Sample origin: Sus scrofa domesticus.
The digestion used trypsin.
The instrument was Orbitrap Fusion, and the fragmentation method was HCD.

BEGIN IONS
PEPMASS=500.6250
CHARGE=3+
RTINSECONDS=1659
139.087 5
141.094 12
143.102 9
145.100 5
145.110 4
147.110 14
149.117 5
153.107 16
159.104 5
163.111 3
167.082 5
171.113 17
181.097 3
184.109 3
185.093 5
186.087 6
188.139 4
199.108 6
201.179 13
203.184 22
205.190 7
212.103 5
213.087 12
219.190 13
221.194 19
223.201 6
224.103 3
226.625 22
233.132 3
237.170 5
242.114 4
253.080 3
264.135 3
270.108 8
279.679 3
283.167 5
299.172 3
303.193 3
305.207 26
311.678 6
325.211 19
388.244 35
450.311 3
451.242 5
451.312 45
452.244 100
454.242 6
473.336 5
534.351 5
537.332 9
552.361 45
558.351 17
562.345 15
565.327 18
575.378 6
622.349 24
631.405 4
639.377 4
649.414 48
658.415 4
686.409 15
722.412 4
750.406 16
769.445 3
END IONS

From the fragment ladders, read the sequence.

Neutral precursor mass: 1498.853 Da, from m/z 500.6250 at charge 3+.

y series, reading in from the C-terminus, initial value water plus a proton (19.018):
y1 451.312: +432.294 = K(+304.21)
y2 552.361: +101.049 = T
y3 649.414: +97.053 = P
Beyond the last y ion, up to the whole peptide (MH+): 850.45 = an open gap

b fragments, read from the N-terminus, starting with one proton (1.007):
b1 452.244: +451.237 = M(+15.99) with the terminal +304.21
b2 565.327: +113.083 = L/I
b3 622.349: +57.022 = G
b4 750.406: +128.057 = Q

b 750.406 plus y 649.414 differs from the neutral mass plus two protons by 101.05 = T

The spectrum matches (itraq8)-M(ox)LGQTPTK(itraq8), whose calculated mass is 1498.864 Da. The steps do not tell L from I, so the letters chosen there are not shown by the ladders.

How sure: almost certain, 99%
Fragment ions:
mz,ion
171.113,internal LG
186.087,internal GQ
325.211,y3++
451.312,y1
452.244,b1
534.351,y2-H2O
537.332,a2
552.361,y2
558.351,b3-CH4SO
565.327,b2
622.349,b3
631.405,y3-H2O
649.414,y3
686.409,b4-CH4SO
722.412,a4
750.406,b4